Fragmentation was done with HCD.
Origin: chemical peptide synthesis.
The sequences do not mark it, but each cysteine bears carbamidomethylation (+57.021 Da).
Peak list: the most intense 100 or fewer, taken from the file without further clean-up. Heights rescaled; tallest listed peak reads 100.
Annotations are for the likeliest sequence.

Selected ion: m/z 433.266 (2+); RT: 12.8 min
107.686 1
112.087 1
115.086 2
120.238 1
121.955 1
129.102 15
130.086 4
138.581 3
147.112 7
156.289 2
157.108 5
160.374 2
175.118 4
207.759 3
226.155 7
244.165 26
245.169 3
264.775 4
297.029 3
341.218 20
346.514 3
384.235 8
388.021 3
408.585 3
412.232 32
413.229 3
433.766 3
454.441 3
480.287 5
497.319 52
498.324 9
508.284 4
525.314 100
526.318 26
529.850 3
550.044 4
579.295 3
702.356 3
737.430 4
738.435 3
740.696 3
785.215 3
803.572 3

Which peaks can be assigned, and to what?
112.087 = Imm-R-NH3; 129.102 = y1-H2O; 130.086 = y1-NH3; 147.112 = y1; 226.155 = y2-H2O; 244.165 = y2; 245.169 = y2 isotope; 341.218 = y3; 384.235 = a4; 412.232 = b4; 497.319 = a5; 498.324 = a5 isotope; 508.284 = b5-NH3; 525.314 = b5; 526.318 = b5 isotope

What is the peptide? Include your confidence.
RPSALPPK, probability 98%

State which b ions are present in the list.
b4 and b5.

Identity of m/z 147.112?
The signal at m/z 147.112 corresponds to y1, namely the last residue (K), charge 1+.

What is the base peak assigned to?
That peak, m/z 525.314, is b5: the first 5 residues (RPSAL), charge 1+.